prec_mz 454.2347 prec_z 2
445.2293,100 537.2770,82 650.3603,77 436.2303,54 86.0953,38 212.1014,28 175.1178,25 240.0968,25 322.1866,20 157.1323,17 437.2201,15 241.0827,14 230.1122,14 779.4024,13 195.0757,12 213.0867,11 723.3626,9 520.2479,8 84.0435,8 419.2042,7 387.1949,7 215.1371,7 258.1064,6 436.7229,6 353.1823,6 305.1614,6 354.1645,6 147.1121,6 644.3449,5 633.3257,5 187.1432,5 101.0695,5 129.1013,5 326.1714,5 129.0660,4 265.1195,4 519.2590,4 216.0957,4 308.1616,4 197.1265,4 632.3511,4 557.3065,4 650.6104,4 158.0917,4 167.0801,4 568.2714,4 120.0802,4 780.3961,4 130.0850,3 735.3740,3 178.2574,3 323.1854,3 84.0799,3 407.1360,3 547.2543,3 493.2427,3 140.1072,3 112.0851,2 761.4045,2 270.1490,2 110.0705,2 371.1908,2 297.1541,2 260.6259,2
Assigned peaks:
84.04 → imm. E-H2O
86.10 → imm. L/I
101.07 → a1
112.09 → imm. R-NH3
120.08 → imm. F
158.09 → y1-NH3
175.12 → y1
187.14 → internal LT-CO
197.13 → internal LT-H2O
215.14 → internal LT
216.10 → internal TN
230.11 → a2
240.10 → b2-H2O
241.08 → b2-NH3
258.11 → b2
260.63 → y4-NH3++
305.16 → y2-NH3
322.19 → y2
353.18 → b3-H2O
354.16 → b3-NH3
371.19 → b3
419.20 → y3-NH3
436.23 → y3
445.23 → prec-H2O++
520.25 → y4-NH3
537.28 → y4
568.27 → b5-H2O
632.35 → y5-H2O
650.36 → y5
779.40 → y6
Proposed peptide: QELTNFR
Assignment confidence: 99%
Theoretical neutral mass: 906.4559 Da | Cleavages seen: 6 of 6 | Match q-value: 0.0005 | Stretches of unproven order: none

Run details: Recorded for this sample: organism: Saccharomyces cerevisiae. Protease: trypsin. Fragmentation mode: HCD.